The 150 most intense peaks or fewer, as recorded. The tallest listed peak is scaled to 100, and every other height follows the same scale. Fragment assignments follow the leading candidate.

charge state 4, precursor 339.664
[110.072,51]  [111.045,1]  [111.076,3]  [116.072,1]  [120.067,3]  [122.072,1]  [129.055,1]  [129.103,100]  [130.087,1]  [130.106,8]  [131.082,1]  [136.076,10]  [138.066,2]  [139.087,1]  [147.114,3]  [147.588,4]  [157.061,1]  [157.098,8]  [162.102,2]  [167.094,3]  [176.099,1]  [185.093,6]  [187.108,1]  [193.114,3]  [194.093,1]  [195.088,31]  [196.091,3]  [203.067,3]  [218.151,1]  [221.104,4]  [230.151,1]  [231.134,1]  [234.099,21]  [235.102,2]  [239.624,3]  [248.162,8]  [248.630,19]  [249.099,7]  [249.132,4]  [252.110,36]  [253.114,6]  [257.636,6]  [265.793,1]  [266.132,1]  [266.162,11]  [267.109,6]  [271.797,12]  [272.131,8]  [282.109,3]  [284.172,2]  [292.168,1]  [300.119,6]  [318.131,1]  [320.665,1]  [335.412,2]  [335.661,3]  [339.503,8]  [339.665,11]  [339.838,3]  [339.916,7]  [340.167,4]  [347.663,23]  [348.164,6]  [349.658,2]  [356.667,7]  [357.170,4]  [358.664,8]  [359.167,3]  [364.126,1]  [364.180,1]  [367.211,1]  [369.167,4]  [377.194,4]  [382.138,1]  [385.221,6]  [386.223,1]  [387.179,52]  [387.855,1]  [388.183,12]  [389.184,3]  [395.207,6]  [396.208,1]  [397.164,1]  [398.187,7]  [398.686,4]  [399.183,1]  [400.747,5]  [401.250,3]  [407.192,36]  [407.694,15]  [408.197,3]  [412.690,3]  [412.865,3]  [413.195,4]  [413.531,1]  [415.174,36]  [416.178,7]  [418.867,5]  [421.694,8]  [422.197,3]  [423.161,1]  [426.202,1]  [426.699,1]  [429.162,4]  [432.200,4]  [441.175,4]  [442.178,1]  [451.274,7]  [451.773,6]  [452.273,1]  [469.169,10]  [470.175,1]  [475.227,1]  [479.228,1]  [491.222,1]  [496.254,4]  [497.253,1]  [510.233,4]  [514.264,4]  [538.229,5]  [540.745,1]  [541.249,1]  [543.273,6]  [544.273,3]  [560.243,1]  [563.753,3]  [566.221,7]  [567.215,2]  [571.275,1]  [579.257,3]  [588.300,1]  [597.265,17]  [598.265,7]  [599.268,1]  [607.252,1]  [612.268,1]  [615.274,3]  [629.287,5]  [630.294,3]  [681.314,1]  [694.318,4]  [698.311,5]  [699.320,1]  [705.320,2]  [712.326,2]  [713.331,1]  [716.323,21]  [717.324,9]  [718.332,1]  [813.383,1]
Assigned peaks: 110.072 [H immonium], 111.076 [H immonium M+1], 116.072 [y(2)-NH3^2], 120.067 [y(1)], 136.076 [Y immonium], 157.098 [internal PS-CO], 167.094 [a(2)], 185.093 [internal PS], 193.114 [y(3)^2], 195.088 [b(2)], 196.091 [b(2) M+1], 203.067 [internal SD], 230.151 [y(2)-H2O], 231.134 [y(2)-NH3], 234.099 [b(3)-H2O], 235.102 [b(3)-H2O M+1], 248.162 [y(2)], 248.630 [y(4)-H2O^2], 249.099 [internal EH-H2O], 249.132 [y(4)-H2O^2 M+1], 252.110 [b(3)], 253.114 [b(3) M+1], 257.636 [y(4)^2], 266.162 [internal HK], 267.109 [internal EH], 271.797 [y(7)^3], 272.131 [y(7)^3 M+1], 282.109 [internal PSD-H2O], 292.168 [internal YK], 300.119 [internal PSD], 320.665 [b(6)^2], 335.412 [precursor-NH3^4], 339.665 [precursor^4], 339.916 [precursor^4 M+1], 340.167 [precursor^4 M+2], 349.658 [y(6)-H2O^2], 358.664 [y(6)^2], 359.167 [y(6)^2 M+1], 364.126 [internal DEH-H2O], 364.180 [b(7)^2], 367.211 [y(3)-H2O], 377.194 [internal EHK-H2O], 382.138 [internal DEH], 385.221 [y(3)], 386.223 [y(3) M+1], 387.179 [a(4)], 387.855 [y(10)^3], 388.183 [a(4) M+1], 389.184 [a(4) M+2], 395.207 [internal EHK], 396.208 [internal EHK M+1], 397.164 [b(4)-H2O], 398.187 [y(7)-H2O^2], 398.686 [y(7)-H2O^2 M+1], 407.192 [y(7)^2], 407.694 [y(7)^2 M+1], 408.197 [y(7)^2 M+2], 412.690 [b(8)-H2O^2], 412.865 [b(11)^3], 413.195 [b(11)^3 M+1], 413.531 [b(11)^3 M+2], 415.174 [b(4)], 416.178 [b(4) M+1], 421.694 [b(8)^2], 422.197 [b(8)^2 M+1], 429.162 [internal PSDE], 469.169 [internal SDEH], 470.175 [internal SDEH M+1], 496.254 [y(4)-H2O], 497.253 [y(4)-H2O M+1], 510.233 [internal DEHK], 514.264 [y(4)], 543.273 [b(5)], 544.273 [b(5) M+1], 566.221 [internal PSDEH], 612.268 [y(5)-NH3], 629.287 [y(5)], 630.294 [y(5) M+1], 694.318 [internal PSDEHK], 698.311 [y(6)-H2O], 699.320 [y(6)-H2O M+1], 716.323 [y(6)], 717.324 [y(6) M+1], 718.332 [y(6) M+2], 813.383 [y(7)]
Candidate: HGGYKPSDEHKT
Probability: 99%
Could also be: nothing close
Modified residues: none | Monoisotopic mass: 1354.6266 Da | Cleavages seen: 10 of 11 | Taxon: Homo sapiens | Measured neutral mass: 1354.627 Da | Order not shown by the fragments: H1-G2

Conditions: Sample species: Homo sapiens. The fragments were produced by HCD.